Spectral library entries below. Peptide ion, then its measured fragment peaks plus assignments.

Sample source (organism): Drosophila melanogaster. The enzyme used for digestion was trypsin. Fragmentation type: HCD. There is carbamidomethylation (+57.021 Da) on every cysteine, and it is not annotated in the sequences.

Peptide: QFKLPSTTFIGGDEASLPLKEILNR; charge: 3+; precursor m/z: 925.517
110.072  29
120.081  42 = F immonium
129.103  100
130.087  8
136.076  24
147.114  12
175.120  22 = y(1)
187.073  11
197.166  7
212.104  11
230.130  10
231.114  9
244.093  38
246.158  9
248.141  15 = a(2)
258.125  14 = b(2)-18
276.135  10 = b(2)
303.396  73
310.177  11
315.168  14
343.162  8 = IGGD internal
386.221  29 = b(3)-18
387.205  8 = b(3)-17
402.247  8 = y(3)
404.232  8 = b(3)
417.252  10
472.294  8
481.295  13
499.304  22 = b(4)-18
500.288  36 = b(4)-17
515.332  14 = y(4)
516.247  7
517.315  44 = b(4)
534.260  7 = PSTTF internal
644.377  13 = y(5)
647.345  9 = PSTTFI internal
673.202  20
679.623  7
761.395  10
772.472  13 = y(6)
781.427  19
846.427  9
876.420  9
919.836  11 = prec-17^3
982.609  94 = y(8)
987.046  11 = y(18)^2
990.467  7
991.465  7
1023.553  7
1095.693  9 = y(9)
1121.109  8
1129.610  79 = y(21)^2
1182.726  20 = y(10)
1186.150  10 = y(22)^2
1186.645  18 = y(22)^2 iso1
1215.639  10
1250.705  10
1253.760  10 = y(11)
1258.601  9
1382.813  8 = y(12)
1422.683  7
1554.853  11 = y(14)
1611.877  31 = y(15)
1724.980  7
Match confidence: very strong

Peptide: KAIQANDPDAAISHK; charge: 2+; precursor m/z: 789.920
101.108  11 = a(1)
110.072  28 = H immonium
129.103  18 = y(1)-18
210.026  12
213.902  8
225.100  10 = SH internal
240.136  12
242.150  10 = IQ internal
248.818  9
283.178  8
284.174  13 = y(2)
288.221  7
295.095  13
303.325  8
303.397  100
311.174  17
313.224  11 = b(3)
371.206  20 = y(3)
424.258  10 = b(4)-17
448.012  8
479.263  9
484.290  8 = y(4)
514.149  8
530.025  8
608.813  10
626.366  18 = b(6)
651.385  15
674.819  27
722.425  9
741.394  35 = b(7)
838.446  53 = b(8)
953.469  17 = b(9)
1067.516  17 = y(10)
1084.011  8
1109.469  14
1138.553  25 = y(11)
1208.629  12 = b(12)
1249.593  10 = y(12)-17
1266.613  14 = y(12)
1589.430  11
Match confidence: very strong

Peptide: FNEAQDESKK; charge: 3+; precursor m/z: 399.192
101.072  6 = Q immonium
102.056  5 = E immonium
103.055  5
110.072  6
120.082  100 = F immonium
129.103  29 = y(1)-18
130.087  9 = y(1)-17
131.119  5
136.077  3
147.113  13 = y(1)
155.082  3
165.103  2
175.120  5
183.077  4
199.072  3
200.104  2 = AQ internal
210.867  3
210.882  6
210.892  3
210.901  2
216.099  6 = NE-28 internal
216.135  5 = SK internal
217.098  8
226.083  4 = NE-18 internal
227.067  3
242.151  2
244.094  7 = NE internal
245.094  5 = b(2)-17
258.146  2
262.120  7 = b(2)
270.110  2
275.209  3 = y(2)
298.105  2
303.215  3
303.397  3
315.132  3 = NEA internal
350.176  2
359.176  3 = y(6)-17^2
362.241  8 = y(3)
369.178  2
374.136  2 = b(3)-17
377.158  2
378.142  5
391.163  3 = b(3)
402.283  4
417.178  3
422.242  2
458.724  3 = y(8)-18^2
473.274  4 = y(4)-18
489.278  2
491.284  5 = y(4)
497.217  2
516.239  3 = y(9)-17^2
525.213  2
553.281  3
554.283  5
602.292  3
606.312  10 = y(5)
665.319  5
666.320  9
683.346  9
717.345  6 = y(6)-17
734.371  5 = y(6)
805.409  9 = y(7)
Match confidence: very strong

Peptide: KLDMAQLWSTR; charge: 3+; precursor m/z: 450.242
101.072  19 = Q immonium
104.054  5 = M immonium
120.082  4
129.067  5
129.103  14
130.066  12
130.087  3
132.082  7
136.076  6
141.103  3
143.119  3
147.114  6
155.119  3
157.134  4
158.093  4 = y(1)-17
159.092  51 = W immonium
170.061  7
175.120  22 = y(1)
185.166  4
187.088  7
197.130  6
199.182  5
200.104  3 = AQ internal
231.114  3
236.127  3
247.076  4 = DM internal
259.142  5 = y(2)-17
266.631  8 = y(4)-17^2
276.167  9 = y(2)
303.398  16
318.113  5 = DMA internal
339.205  4 = b(3)-18
346.173  4 = y(3)-17
357.214  8 = b(3)
363.200  66 = y(3)
375.201  4
400.257  6
446.172  4 = DMAQ internal
460.261  3 = a(4)
468.247  5
483.294  3
488.256  15 = b(4)
531.297  6 = a(5)
532.255  5 = y(4)-17
541.281  3 = b(5)-18
549.281  100 = y(4)
559.294  24 = b(5)
576.319  20
644.356  3 = y(5)-18
659.359  3 = a(6)
662.365  38 = y(5)
669.340  5 = b(6)-18
670.326  8 = b(6)-17
673.393  5
675.661  4
686.423  3
687.353  22 = b(6)
715.450  6
755.414  3
772.440  5 = a(7)
773.397  7 = y(6)-17
783.414  3 = b(7)-17
786.487  3
800.438  9 = b(7)
Match confidence: very strong